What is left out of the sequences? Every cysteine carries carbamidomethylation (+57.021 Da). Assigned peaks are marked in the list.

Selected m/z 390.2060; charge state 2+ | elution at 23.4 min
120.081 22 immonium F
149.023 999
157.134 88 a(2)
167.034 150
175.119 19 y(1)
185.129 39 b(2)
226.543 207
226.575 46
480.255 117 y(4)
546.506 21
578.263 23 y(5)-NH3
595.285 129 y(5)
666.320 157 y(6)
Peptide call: IADGTFR
Confidence: very strong, 99%
Mods: none
Elemental formula: C34H54N10O11
Calculated monoisotopic mass: 778.3974 Da
Bond coverage: 4 of 6
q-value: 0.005
Protein: Monosaccharide ABC transporter substrate-binding protein, CUT2 family (SAMN02745226_00333, A0A1M7RY77)
Organism: Fervidobacterium gondwanense
Order not shown by the fragments: G4-F6

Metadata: In terms of species, the sample is from Fervidobacterium gondwanense DSM 13020. Recorded for this sample: strain: DSM 13020; genome: CP126501. enzyme=trypsin. Instrument for these spectra: Orbitrap Exploris 480.